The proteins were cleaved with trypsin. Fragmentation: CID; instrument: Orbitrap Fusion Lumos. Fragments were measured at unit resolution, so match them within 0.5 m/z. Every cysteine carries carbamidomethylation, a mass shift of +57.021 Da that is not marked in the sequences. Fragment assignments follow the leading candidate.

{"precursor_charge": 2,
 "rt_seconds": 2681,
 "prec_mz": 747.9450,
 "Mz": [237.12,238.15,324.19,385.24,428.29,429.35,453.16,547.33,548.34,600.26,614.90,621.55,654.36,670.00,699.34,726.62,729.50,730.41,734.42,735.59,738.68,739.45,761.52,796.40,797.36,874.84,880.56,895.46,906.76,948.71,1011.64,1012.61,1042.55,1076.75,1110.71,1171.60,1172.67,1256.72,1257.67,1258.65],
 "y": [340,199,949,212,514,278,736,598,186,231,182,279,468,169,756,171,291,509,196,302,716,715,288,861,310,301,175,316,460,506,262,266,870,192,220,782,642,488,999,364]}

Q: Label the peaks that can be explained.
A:
547.33,y4
761.52,y6
874.84,y7
1011.64,y8
1110.71,y9
385.24,b4
621.55,b6
734.42,b7
948.71,b9
1076.75,b10
738.68,p-H2O++
548.34,y4 M+1

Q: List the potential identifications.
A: TALVVHLVDKFPR
Est. probability: 0.99

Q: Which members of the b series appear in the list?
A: b4, b6, b7, b9 and b10.